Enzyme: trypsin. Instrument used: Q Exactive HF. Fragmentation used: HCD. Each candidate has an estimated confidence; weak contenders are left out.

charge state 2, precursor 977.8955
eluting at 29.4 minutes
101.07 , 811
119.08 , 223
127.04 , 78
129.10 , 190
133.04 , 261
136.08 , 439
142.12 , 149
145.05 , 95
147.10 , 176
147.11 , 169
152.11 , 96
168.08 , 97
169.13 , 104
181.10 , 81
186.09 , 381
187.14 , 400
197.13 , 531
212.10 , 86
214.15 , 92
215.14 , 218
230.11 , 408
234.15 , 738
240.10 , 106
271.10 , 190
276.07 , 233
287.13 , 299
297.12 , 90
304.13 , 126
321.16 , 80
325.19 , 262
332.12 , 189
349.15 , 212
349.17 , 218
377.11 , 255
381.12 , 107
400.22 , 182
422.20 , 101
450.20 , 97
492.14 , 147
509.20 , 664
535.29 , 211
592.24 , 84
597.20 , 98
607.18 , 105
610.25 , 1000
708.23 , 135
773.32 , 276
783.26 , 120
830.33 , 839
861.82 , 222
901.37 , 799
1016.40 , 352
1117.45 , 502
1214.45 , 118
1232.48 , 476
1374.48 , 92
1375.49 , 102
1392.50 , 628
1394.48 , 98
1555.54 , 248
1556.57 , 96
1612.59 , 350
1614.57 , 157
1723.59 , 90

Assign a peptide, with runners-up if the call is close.
LTQGYC(+57.02)DTDAGYTC(+57.02)DSK, probability 0.99

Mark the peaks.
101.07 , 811 imm(Q)
119.08 , 223 ?
127.04 , 78 ?
129.10 , 190 y(1)-H2O
133.04 , 261 imm(C(cam))
136.08 , 439 imm(Y)
142.12 , 149 ?
145.05 , 95 ?
147.10 , 176 ?
147.11 , 169 y(1)
152.11 , 96 ?
168.08 , 97 ?
169.13 , 104 ?
181.10 , 81 ?
186.09 , 381 internal QG
187.14 , 400 a(2)
197.13 , 531 b(2)-H2O
212.10 , 86 internal TQ-H2O
214.15 , 92 ?
215.14 , 218 b(2)
230.11 , 408 internal TQ
234.15 , 738 y(2)
240.10 , 106 ?
271.10 , 190 ?
276.07 , 233 internal C(+57.02)D
287.13 , 299 internal TQG
297.12 , 90 ?
304.13 , 126 ?
321.16 , 80 ?
325.19 , 262 b(3)-H2O
332.12 , 189 ?
349.15 , 212 internal QGY
349.17 , 218 y(3)
377.11 , 255 internal C(+57.02)DT
381.12 , 107 internal GYC(+57.02)
400.22 , 182 b(4)
422.20 , 101 ?
450.20 , 97 internal TQGY
492.14 , 147 ?
509.20 , 664 y(4)
535.29 , 211 ?
592.24 , 84 y(5)-H2O
597.20 , 98 ?
607.18 , 105 ?
610.25 , 1000 y(5)
708.23 , 135 ?
773.32 , 276 y(6)
783.26 , 120 ?
830.33 , 839 y(7)
861.82 , 222 y(15)-H2O++
901.37 , 799 y(8)
1016.40 , 352 y(9)
1117.45 , 502 y(10)
1214.45 , 118 ?
1232.48 , 476 y(11)
1374.48 , 92 y(12)-H2O
1375.49 , 102 y(12)-NH3
1392.50 , 628 y(12)
1394.48 , 98 ?
1555.54 , 248 ?
1556.57 , 96 ?
1612.59 , 350 y(14)
1614.57 , 157 ?
1723.59 , 90 ?

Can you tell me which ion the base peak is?
m/z 610.25 is y(5): the last 5 residues (TCDSK), charge 1+.